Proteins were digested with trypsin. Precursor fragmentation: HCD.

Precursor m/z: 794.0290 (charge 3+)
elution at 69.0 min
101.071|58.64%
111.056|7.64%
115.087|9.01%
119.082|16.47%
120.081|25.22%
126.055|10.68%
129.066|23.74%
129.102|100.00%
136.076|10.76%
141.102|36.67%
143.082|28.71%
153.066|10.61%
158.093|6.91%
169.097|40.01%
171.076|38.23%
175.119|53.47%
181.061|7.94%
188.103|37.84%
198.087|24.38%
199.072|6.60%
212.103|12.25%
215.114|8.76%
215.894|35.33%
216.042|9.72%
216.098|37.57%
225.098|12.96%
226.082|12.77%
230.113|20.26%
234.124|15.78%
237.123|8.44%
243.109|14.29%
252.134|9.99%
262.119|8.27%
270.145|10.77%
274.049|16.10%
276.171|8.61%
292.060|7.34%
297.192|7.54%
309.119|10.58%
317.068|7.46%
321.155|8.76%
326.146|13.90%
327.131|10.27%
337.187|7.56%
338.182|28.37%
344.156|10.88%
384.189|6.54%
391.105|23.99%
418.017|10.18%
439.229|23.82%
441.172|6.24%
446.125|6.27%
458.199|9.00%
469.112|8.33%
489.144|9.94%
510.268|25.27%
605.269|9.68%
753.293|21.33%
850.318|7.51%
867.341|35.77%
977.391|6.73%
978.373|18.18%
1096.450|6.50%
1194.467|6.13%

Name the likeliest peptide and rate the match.
NTQNFKPAPATNTQNY(+79.97)ATYR (99%)

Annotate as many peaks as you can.
101.07 immonium Q
120.08 immonium F
136.08 immonium Y
158.09 y1-17
175.12 y1
188.10 a2
198.09 b2-18
199.07 b2-17
216.04 immonium Y(ph)
216.10 b2
252.13 int(PAT-18)
270.15 int(PAT)
297.19 int(KPA)
321.16 y2-17
326.15 b3-18
327.13 b3-17
337.19 int(PAPA)
338.18 y2
344.16 b3
384.19 int(PATN)
439.23 y3
441.17 b4-17
458.20 b4
510.27 y4
605.27 b5
753.29 y5
850.32 y6-17
867.34 y6
977.39 y7-18
978.37 y7-17
1096.45 y8

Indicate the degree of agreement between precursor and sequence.
The computed m/z is 794.0288; the error is therefore +0.3 ppm.

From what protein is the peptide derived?
Glutamate receptor 3 (Gria3, Q9Z2W9), residues 856 to 875.

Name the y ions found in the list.
y1, y2, y3, y4, y5, y6 and y8.